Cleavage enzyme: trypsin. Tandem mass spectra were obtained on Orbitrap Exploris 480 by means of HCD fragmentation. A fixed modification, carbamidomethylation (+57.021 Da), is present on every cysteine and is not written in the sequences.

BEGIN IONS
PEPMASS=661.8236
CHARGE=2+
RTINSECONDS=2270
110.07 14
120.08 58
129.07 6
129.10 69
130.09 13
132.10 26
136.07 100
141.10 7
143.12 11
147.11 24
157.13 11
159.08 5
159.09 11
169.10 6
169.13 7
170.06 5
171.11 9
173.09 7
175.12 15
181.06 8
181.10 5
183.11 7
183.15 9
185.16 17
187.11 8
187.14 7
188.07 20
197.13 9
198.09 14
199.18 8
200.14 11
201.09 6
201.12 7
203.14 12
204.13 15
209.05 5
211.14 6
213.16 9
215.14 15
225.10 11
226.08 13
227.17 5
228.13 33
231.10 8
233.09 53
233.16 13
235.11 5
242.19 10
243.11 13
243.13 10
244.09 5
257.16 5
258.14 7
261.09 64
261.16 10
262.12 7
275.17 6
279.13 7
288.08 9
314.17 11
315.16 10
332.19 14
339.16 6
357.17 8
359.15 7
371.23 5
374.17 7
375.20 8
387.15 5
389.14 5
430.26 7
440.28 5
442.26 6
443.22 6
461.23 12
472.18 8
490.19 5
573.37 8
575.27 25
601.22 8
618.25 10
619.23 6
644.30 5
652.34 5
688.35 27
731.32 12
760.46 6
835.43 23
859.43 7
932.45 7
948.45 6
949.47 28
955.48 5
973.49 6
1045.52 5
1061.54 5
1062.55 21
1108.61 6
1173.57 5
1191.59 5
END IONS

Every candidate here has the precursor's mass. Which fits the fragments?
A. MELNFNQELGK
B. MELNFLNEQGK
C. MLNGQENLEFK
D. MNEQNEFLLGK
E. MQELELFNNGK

MELNFLNEQGK (B).

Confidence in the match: 99%
Identified fragments: 120.08 [immonium F], 129.10 [y1-H2O], 130.09 [y1-NH3], 147.11 [y1], 187.11 [y2-NH3], 204.13 [y2], 233.09 [a2], 261.09 [b2], 279.13 [y5-H2O++], 315.16 [y3-NH3], 332.19 [y3], 374.17 [b3], 375.20 [int. LNF], 443.22 [y4-H2O], 461.23 [y4], 575.27 [y5], 618.25 [b5-NH3], 688.35 [y6], 835.43 [y7], 932.45 [y8-NH3], 949.47 [y8], 1045.52 [y9-NH3], 1062.55 [y9], 1173.57 [y10-H2O], 1191.59 [y10]